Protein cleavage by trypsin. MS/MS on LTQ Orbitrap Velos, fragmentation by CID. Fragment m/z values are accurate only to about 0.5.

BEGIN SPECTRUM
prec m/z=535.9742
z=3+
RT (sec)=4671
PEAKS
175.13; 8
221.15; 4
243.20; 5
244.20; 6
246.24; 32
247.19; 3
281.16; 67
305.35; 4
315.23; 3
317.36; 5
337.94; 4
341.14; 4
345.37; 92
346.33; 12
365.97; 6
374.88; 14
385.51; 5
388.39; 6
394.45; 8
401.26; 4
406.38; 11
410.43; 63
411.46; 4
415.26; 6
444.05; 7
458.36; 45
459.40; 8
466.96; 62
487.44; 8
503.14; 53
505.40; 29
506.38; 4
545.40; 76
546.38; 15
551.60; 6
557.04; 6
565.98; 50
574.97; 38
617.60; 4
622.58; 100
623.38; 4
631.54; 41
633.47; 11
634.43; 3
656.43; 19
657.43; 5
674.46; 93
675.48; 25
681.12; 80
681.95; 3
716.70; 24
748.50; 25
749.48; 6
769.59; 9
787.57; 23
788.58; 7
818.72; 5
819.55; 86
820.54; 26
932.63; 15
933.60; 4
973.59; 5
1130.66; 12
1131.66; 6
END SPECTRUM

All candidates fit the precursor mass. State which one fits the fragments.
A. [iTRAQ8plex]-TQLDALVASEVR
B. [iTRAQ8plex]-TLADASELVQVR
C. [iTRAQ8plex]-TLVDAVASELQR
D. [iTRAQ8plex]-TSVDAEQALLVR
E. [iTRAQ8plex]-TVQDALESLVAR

Answer: E
b and y ions matched to peaks: 3 for A, 3 for B, 4 for C, 3 for D and 18 for E.

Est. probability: 0.99
Annotation: [(175.13, "y1"), (246.24, "y2"), (337.94, "y6(2+)"), (345.37, "y3"), (374.88, "b4(2+)"), (394.45, "y7(2+)"), (406.38, "b1"), (410.43, "b5(2+)"), (458.36, "y4"), (459.40, "y4 M+1"), (466.96, "b6(2+)"), (505.40, "b2"), (506.38, "b2 M+1"), (545.40, "y5"), (546.38, "y5 M+1"), (551.60, "y10(2+)"), (565.98, "b8-H2O(2+)"), (574.97, "b8(2+)"), (622.58, "b9-H2O(2+)"), (631.54, "b9(2+)"), (633.47, "b3"), (634.43, "b3 M+1"), (656.43, "y6-H2O"), (674.46, "y6"), (675.48, "y6 M+1"), (681.12, "b10(2+)"), (716.70, "b11(2+)"), (748.50, "b4"), (749.48, "b4 M+1"), (787.57, "y7"), (788.58, "y7 M+1"), (819.55, "b5"), (820.54, "b5 M+1"), (932.63, "b6"), (933.60, "b6 M+1"), (973.59, "y9"), (1130.66, "b8-H2O")]